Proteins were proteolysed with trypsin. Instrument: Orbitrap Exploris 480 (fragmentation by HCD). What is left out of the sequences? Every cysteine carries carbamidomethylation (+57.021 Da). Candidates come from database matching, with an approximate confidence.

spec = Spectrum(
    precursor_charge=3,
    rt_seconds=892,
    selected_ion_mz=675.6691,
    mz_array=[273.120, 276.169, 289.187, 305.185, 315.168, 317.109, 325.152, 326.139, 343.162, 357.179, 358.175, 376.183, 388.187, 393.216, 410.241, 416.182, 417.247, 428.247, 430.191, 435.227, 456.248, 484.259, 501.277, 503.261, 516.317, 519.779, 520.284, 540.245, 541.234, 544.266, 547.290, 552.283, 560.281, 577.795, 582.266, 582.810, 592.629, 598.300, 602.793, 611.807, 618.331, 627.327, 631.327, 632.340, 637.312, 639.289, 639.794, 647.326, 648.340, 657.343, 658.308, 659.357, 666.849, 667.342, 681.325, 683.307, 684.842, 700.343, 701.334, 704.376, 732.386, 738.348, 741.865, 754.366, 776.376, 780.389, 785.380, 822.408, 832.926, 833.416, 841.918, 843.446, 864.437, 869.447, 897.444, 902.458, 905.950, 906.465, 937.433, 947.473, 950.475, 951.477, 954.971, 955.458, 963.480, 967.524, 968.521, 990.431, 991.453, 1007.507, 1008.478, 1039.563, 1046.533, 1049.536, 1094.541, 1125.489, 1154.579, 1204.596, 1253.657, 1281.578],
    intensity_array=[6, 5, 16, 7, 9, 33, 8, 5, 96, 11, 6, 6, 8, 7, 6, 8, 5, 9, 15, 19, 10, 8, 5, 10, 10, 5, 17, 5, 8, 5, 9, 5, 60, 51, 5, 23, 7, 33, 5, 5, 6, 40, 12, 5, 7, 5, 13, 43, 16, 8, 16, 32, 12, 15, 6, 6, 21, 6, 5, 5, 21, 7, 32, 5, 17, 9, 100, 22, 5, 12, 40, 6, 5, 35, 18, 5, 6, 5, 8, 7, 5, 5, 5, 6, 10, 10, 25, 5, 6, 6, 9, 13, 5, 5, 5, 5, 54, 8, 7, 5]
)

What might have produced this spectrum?
1) VDQLSNDVN(deam)AVHTDVQAAK - very high, 99%

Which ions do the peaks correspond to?
289.19 (y3), 315.17 (a3), 317.11 (SND internal), 325.15 (b3-H2O), 326.14 (b3-NH3), 343.16 (b3), 357.18 (DQL internal), 417.25 (y4), 430.19 (LSND internal), 435.23 (y8²⁺), 456.25 (b4), 516.32 (y5), 520.28 (y10²⁺), 577.80 (y11²⁺), 618.33 (y12-H2O²⁺), 627.33 (y12²⁺), 684.84 (y13²⁺), 732.39 (y7), 741.87 (y14²⁺), 776.38 (y15-H2O²⁺), 785.38 (y15²⁺), 832.93 (y16-H2O²⁺), 833.42 (y16-NH3²⁺), 841.92 (y16²⁺), 869.45 (y8), 897.44 (y17-NH3²⁺), 905.95 (y17²⁺), 951.48 (y9-NH3), 963.48 (y18²⁺), 968.52 (y9), 1039.56 (y10), 1154.58 (y11), 1253.66 (y12)

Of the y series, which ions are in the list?
y3, y4, y5, y7, y8, y9, y10, y11, y12, y13, y14, y15, y16, y17 and y18.

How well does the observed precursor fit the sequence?
Theory gives m/z 675.6676; the error is then +2.2 ppm.